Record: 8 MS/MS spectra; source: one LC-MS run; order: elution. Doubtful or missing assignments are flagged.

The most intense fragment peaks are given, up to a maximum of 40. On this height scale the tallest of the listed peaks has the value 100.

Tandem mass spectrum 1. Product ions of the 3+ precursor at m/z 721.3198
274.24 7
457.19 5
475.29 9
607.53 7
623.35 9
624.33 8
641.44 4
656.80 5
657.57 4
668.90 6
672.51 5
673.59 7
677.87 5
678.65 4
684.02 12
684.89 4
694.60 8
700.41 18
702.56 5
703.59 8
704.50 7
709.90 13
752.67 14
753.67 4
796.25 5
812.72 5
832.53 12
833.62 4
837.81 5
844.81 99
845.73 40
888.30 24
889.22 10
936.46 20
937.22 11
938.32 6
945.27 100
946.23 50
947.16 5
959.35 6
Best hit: LC[Carbamidomethyl]NSPSPQM[Oxidation]NGKPC[Propionamide]EGEAR (confidence 0.30) or LC[Carbamidomethyl]NSPSP[Oxidation]QMNGKPC[Propionamide]EGEAR (confidence 0.05)
The site of the modification is ambiguous.
Neutral mass: 2160.938 Da
Explained peaks for the leading candidate:
* 274.24 = b_2+
* 457.19 = b_4-H2O+
* 475.29 = b_4+
* 641.44 = b_6-H2O+
* 684.02 = y_18+++
* 752.67 = y_13++
* 796.25 = y_14++
* 832.53 = y_7+
* 833.62 = y_7+ iso1
* 844.81 = y_15++
* 888.30 = y_16++
* 945.27 = y_17++

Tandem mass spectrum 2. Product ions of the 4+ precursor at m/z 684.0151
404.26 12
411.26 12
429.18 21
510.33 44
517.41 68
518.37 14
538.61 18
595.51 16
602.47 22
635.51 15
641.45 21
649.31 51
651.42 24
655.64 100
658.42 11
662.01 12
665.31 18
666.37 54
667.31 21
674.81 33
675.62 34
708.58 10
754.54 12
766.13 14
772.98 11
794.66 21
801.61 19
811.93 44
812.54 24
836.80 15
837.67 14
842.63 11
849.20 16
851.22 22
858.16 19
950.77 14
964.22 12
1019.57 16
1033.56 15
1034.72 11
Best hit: unknown
Neutral mass: 2732.031 Da

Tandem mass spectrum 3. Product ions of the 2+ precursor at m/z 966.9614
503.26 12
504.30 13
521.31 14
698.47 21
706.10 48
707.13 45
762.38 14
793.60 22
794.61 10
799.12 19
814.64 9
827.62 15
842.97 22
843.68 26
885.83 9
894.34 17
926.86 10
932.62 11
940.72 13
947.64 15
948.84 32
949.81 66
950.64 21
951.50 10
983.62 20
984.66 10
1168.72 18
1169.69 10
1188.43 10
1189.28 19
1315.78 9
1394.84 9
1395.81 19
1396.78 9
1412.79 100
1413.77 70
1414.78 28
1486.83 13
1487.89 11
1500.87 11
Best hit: FTGSQPFGQGVEH[Carbamidomethyl]ATANK (confidence 0.65) or FTGSQPFGQGVE[Carbamidomethyl]HATANK (confidence 0.05)
The site of the modification is ambiguous.
Neutral mass: 1931.908 Da
Explained peaks for the leading candidate:
* 503.26 = b_5-H2O+
* 504.30 = b_5-NH3+ or y_5+
* 521.31 = b_5+
* 698.47 = y_6+
* 814.64 = y_15++
* 827.62 = y_7+
* 842.97 = y_16++
* 932.62 = b_9-H2O+
* 983.62 = y_9+
* 984.66 = y_9+ iso1
* 1168.72 = y_11+
* 1169.69 = y_11+ iso1
* 1315.78 = y_12+
* 1394.84 = y_13-H2O+
* 1395.81 = y_13-NH3+
* 1396.78 = y_13-NH3+ iso1
* 1412.79 = y_13+
* 1413.77 = y_13+ iso1
* 1500.87 = b_14+

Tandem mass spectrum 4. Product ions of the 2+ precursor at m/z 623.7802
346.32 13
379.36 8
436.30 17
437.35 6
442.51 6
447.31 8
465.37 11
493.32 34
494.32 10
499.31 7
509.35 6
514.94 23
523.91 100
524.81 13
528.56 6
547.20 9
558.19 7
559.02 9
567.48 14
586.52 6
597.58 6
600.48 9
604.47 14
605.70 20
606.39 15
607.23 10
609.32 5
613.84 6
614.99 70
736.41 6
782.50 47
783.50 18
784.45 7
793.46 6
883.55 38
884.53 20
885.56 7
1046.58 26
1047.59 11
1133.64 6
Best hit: LSYTC[Carbamidomethyl]E[Carbamidomethyl]GGFR (confidence 0.55)
Neutral mass: 1245.546 Da
Explained peaks:
* 346.32 = b_3-H2O+
* 379.36 = y_3+
* 436.30 = y_4+
* 442.51 = y_7++
* 447.31 = b_4-H2O+
* 465.37 = b_4+
* 514.94 = y_8-H2O++
* 523.91 = y_8++
* 567.48 = y_9++
* 604.47 = y_5-H2O+
* 614.99 = precursor-H2O++
* 782.50 = y_6+
* 783.50 = y_6+ iso1
* 793.46 = b_6-H2O+
* 883.55 = y_7+
* 884.53 = y_7+ iso1
* 1046.58 = y_8+
* 1047.59 = y_8+ iso1
* 1133.64 = y_9+

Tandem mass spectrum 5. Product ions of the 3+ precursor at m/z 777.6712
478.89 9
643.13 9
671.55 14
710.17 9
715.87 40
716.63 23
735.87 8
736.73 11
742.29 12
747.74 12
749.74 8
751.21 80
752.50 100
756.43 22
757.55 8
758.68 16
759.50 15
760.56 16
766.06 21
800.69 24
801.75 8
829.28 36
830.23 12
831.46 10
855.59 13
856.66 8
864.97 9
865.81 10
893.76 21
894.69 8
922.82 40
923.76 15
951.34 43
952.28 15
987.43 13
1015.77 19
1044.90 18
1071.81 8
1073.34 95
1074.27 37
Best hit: GEDEDEVSEAQE[Carbamidomethyl]TPDHAIFR (confidence 0.15) or GEDE[Carbamidomethyl]DEVSEAQETPDHAIFR (confidence 0.15) or GEDED[Carbamidomethyl]EVSEAQETPDHAIFR (confidence 0.10) or GED[Carbamidomethyl]EDEVSEAQETPDHAIFR (confidence 0.10)
The site of the modification is ambiguous.
Neutral mass: 2329.992 Da
Explained peaks for the leading candidate:
* 478.89 = y_8++
* 671.55 = y_11++
* 715.87 = y_18+++
* 735.87 = y_12++
* 829.28 = y_14++
* 855.59 = y_7+
* 856.66 = y_7+ iso1
* 893.76 = y_15++
* 951.34 = y_16++
* 1015.77 = y_17++
* 1073.34 = y_18++

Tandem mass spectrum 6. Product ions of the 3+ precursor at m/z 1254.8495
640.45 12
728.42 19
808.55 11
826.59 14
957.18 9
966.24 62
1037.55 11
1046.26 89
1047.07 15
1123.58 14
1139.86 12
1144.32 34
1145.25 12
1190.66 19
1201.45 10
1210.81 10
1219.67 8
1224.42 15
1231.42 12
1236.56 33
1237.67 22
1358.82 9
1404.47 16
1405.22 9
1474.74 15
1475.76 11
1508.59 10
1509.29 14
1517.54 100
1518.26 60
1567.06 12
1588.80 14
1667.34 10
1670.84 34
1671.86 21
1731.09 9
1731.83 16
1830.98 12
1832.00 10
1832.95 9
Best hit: unassigned
Neutral mass: 3761.527 Da

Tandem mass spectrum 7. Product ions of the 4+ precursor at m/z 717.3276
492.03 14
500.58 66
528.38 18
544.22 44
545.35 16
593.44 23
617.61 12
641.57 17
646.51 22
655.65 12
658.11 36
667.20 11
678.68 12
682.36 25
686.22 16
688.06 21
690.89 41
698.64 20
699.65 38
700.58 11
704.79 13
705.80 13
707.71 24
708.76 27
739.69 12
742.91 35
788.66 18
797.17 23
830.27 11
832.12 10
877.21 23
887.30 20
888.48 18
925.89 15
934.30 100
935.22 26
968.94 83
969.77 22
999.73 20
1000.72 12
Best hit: KEEYGHN[Deamidated]EVVEYDC[Carbamidomethyl]NPNFIINGPK (confidence 0.70)
Neutral mass: 2865.281 Da
Explained peaks:
* 500.58 = y_9++
* 528.38 = y_5+
* 544.22 = b_9++
* 641.57 = y_6+
* 742.91 = b_18+++
* 788.66 = y_7+
* 934.30 = b_15++
* 999.73 = y_9+
* 1000.72 = y_9+ iso1

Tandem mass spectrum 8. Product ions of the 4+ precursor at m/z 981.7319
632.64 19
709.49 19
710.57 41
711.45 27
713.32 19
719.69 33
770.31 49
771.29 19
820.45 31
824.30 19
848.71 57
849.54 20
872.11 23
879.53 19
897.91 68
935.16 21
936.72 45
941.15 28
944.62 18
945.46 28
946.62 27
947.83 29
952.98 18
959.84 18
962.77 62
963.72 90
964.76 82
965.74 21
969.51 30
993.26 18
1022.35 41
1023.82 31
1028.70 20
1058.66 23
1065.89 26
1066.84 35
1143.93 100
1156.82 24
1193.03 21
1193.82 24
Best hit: ALC[Carbamidomethyl]GFTEAAAQAAYLVGVSDPNSQAGQQGLVEPTQFAR selected as M+1 (confidence 0.35) or ALC[Carbamidomethyl]GFTEAAAQAAYLVGVSDPN[Deamidated]SQAGQQGLVEPTQFAR (confidence 0.10)
Neutral mass: 3922.898 Da (M+1 peak)
Explained peaks for the leading candidate:
* 719.69 = y_6+
* 848.71 = y_7+
* 849.54 = y_7+ iso1
* 941.15 = b_19++
* 947.83 = y_8+
* 1022.35 = y_19++
* 1065.89 = y_20++
* 1143.93 = y_22++

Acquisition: The sample under study is from Homo sapiens. Recorded for this sample: material: carotid atherosclerotic plaque tissue; clinical group: carotid atherosclerosis; method: SDS-PAGE in-gel tryptic digest, label-free LC-MS/MS; fraction: gel band 3. Protease: trypsin. Fragmentation type: CID. MS2 resolution: low (0.5 m/z tolerance).